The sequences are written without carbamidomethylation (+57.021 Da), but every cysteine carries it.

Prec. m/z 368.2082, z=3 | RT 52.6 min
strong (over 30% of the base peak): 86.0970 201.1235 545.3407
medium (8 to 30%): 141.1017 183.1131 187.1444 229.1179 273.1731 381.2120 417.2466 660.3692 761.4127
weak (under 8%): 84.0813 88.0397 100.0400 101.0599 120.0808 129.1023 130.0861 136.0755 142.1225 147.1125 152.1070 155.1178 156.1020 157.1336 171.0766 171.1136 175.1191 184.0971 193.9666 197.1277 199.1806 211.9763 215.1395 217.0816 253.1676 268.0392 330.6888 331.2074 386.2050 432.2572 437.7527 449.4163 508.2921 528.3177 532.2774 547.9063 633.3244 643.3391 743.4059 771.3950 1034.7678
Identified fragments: 147.1125 [y1 +K] | 432.2572 [y3 +RE] | 545.3407 [y4 +I] | 273.1731 [y4++] | 660.3692 [y5 +D] | 330.6888 [y5++] | 761.4127 [y6 +T] | 381.2120 [y6++] | 437.7527 [y7++ +L] | 229.1179 [b2 +DL] | 129.1023 [y1-H2O] | 130.0861 [y1-NH3] | 528.3177 [y4-NH3] | 643.3391 [y5-NH3] | 743.4059 [y6-H2O] | 88.0397 [a1] | 201.1235 [a2] | 187.1444 [int LT-CO] | 197.1277 [int LT-H2O] | 215.1395 [int LT] | 217.0816 [int TD] | 84.0813 [immonium K-NH3] | 86.0970 [immonium L/I]
Best candidate: DLLTDIREK
Certainty: 0.99
Molecular formula: C47H83N13O17 | Bond coverage: 6 of 8 | Species: Dreissena polymorpha | Observed mass: 1101.603 Da

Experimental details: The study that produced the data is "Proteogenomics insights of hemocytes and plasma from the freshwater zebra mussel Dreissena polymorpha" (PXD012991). The biological material was derived from Dreissena polymorpha. Proteins were subjected to digestion with trypsin. Analysis was carried out on Q Exactive.